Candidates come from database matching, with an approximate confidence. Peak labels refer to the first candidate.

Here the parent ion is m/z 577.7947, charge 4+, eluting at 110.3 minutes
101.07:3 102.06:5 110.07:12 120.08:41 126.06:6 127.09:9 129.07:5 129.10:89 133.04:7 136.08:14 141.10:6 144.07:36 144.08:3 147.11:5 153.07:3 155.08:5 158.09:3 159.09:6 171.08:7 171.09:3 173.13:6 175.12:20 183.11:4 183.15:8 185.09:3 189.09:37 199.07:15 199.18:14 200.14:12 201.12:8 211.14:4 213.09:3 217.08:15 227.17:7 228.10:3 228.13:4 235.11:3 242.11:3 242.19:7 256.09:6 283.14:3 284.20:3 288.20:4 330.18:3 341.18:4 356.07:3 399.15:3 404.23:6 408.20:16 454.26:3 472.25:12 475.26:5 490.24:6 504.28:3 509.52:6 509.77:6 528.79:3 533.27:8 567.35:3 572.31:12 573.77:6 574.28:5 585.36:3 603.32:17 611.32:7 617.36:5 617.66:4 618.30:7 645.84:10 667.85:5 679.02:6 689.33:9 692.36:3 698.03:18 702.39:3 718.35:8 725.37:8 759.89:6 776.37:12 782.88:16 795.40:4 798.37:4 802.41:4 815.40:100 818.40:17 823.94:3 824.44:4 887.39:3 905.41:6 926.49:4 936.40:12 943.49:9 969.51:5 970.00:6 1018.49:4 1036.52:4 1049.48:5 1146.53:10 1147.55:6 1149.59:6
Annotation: 175.12 (y1 +R), 475.26 (y4 +SNV), 603.32 (y5 +Q), 718.35 (y6 +D), 815.40 (y7 +P), 408.20 (y7++), 943.49 (y8 +K), 472.25 (y8++), 528.79 (y9++ +L), 572.31 (y10++ +S), 645.84 (y11++ +F), 702.39 (y12++ +L), 759.89 (y13++ +D), 823.94 (y14++ +K), 617.66 (y16+++ +GF), 969.51 (y17++ +S), 679.02 (y18+++ +P), 509.52 (y18++++), 698.03 (y19+++ +G), 217.08 (b2 +DT), 905.41 (b9), 1018.49 (b10 +L), 158.09 (y1-NH3), 798.37 (y7-NH3), 199.07 (b2-H2O), 256.09 (b3-H2O), 887.39 (b9-H2O), 1147.55 (b11-H2O), 574.28 (b11-H2O++), 189.09 (a2), 127.09 (internal-GP-CO), 155.08 (internal-GP), 173.13 (internal-SL-CO), 183.11 (internal-SL-H2O), 185.09 (internal-PS), 201.12 (internal-SL), 213.09 (internal-PD), 235.11 (internal-FS), 242.11 (internal-GPS), 242.19 (internal-LK), 341.18 (internal-KPD), 454.26 (internal-LKPD), 504.28 (internal-FKDL), 101.07 (imm. Q), 120.08 (imm. F), 509.77 (y18++++ M+1)
Proposed peptide: DTGPSGFKDLFSLKPDQSNVR, probability 99%
Formula: C101H158N28O34
Monoisotopic mass: 2307.1495 Da
Share of listed intensity explained: 51%
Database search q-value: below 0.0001
Source protein: Solute carrier family 12 member 7 (Slc12a7, Q9WVL3)
Residues: 995-1015
Precursor neutral mass: 2307.150 Da

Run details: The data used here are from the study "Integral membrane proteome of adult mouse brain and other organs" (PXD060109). organism=Mus musculus. Recorded for this sample: genotype: wild type; material: intestine; extract: integral membrane fraction (carbonate-extracted); time: adult. Digestion protease: trypsin.